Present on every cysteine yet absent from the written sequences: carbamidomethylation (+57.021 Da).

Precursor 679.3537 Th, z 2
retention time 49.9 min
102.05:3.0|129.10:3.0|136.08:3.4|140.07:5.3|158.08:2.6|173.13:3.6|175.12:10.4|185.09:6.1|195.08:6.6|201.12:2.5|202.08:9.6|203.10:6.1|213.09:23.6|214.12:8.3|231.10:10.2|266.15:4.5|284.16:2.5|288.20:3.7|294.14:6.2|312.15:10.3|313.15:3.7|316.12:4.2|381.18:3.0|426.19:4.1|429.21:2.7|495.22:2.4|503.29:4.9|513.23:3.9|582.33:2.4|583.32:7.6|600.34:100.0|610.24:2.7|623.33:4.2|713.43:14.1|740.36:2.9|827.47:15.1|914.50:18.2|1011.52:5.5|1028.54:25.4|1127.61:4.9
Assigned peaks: 175.12 y1 +R, 288.20 y2 +L, 503.29 y4 +TN, 600.34 y5 +P, 713.43 y6 +I, 827.47 y7 +N, 914.50 y8 +S, 1028.54 y9 +N, 1127.61 y10 +V, 231.10 b2 +ET, 582.33 y5-18, 583.32 y5-17, 1011.52 y9-17, 213.09 b2-18, 312.15 b3-18, 513.23 b5-18, 740.36 b7-18, 102.05 a1, 203.10 a2, 173.13 int(TV-28), 201.12 int(TV), 202.08 int(NS), 214.12 int(VN), 313.15 int(PTN), 316.12 int(NSN), 429.21 int(NSNI)
Putative IDs: {"ETVNSNIPTNLR": "99%"}
Molecular formula: C56H96N18O21
Theoretical neutral mass: 1356.6997 Da
Precursor error: -5.1 ppm
Intensity explained: 84%
Backbone bonds with an ion: 9 of 11
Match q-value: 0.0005
Organism: Homo sapiens
Observed mass: 1356.693 Da
Termini: one end was not made by the enzyme
Order not shown by the fragments: E1-T2, T9-N10

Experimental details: Organisms in this study: Mycobacterium tuberculosis and Homo sapiens. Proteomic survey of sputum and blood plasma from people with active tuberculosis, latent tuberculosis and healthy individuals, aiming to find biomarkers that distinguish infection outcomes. Recorded for this sample: extract: FASP tryptic digest. The proteins underwent trypsin digestion. Recorded with HCD fragmentation (instrument: Q Exactive).